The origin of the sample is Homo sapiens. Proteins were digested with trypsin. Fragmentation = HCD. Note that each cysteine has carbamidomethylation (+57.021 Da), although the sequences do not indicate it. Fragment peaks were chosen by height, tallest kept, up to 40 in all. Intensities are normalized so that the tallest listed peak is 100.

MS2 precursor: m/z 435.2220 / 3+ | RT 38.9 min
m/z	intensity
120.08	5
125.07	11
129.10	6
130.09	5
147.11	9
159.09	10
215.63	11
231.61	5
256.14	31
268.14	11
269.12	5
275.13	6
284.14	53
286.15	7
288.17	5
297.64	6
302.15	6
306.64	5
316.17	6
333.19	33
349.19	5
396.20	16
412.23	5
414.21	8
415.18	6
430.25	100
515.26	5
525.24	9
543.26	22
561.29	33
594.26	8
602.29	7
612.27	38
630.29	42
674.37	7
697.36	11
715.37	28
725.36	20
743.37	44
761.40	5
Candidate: ERQESLMPWK
Conf.: 0.99
Monoisotopic mass: 1302.6391 Da
From protein: Oxysterol-binding protein-related protein 5 (OSBPL5, Q9H0X9)
Position in protein: 683-692
Residues whose order the peaks leave open: E1-R2
Assignments:
y3: 430.25
int(PW): 284.14
b6: 743.37
b5: 630.29
b5-H2O: 612.27
y4: 561.29
y2: 333.19
int(PW-CO): 256.14
a6: 715.37
b4: 543.26
b6-H2O: 725.36
b3-H2O: 396.20
b2-H2O: 268.14
y3^2: 215.63
imm. W: 159.09
y1: 147.11
b4-H2O: 525.24
b3: 414.21
b2: 286.15
y5: 674.37
a5: 602.29
y1-H2O: 129.10
y2-NH3: 316.17
b5-H2O^2: 306.64
a4: 515.26
b2-NH3: 269.12
y6: 761.40
y1-NH3: 130.09
y3-H2O: 412.23